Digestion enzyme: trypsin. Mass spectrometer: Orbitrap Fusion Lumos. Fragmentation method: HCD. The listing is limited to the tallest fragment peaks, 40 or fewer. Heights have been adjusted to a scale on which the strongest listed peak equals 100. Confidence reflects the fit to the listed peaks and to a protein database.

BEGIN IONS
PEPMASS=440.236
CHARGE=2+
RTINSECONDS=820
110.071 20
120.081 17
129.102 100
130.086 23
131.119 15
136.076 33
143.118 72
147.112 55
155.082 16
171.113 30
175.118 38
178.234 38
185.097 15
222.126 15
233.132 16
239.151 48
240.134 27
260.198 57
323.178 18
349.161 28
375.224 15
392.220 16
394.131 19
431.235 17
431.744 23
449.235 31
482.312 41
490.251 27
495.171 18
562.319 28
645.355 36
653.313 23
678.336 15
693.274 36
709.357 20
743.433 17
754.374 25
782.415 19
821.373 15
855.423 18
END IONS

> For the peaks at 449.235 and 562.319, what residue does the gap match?
Taking the difference yields 113.084, in agreement with leucine or isoleucine (L/I), residue mass 113.084.

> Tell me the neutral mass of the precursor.
Take the m/z, subtract 1.00728, multiply what remains by 2, and you get 878.457 Da.

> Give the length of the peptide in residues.
It contains 9 residues.

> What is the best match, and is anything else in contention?
GIM[+15.9949]IGTGSK, probability 0.99

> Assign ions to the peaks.
147.11: y1 +K
392.22: y4 +TGS
449.24: y5 +G
562.32: y6 +I
709.36: y7 +M[+15.9949]
171.11: b2 +GI
431.24: b4 +M[+15.9949]I
129.10: y1-18
130.09: y1-17
645.36: y7-64
143.12: a2

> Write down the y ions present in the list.
y1, y4, y5, y6 and y7.

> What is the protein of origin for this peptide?
Uncharacterized protein (I4F81_008167, A0ACC3C7A1, Pyropia yezoensis), residues 40 to 48.

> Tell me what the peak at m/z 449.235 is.
m/z 449.235 is identified as y5, representing the last 5 residues (GTGSK), charge 1+.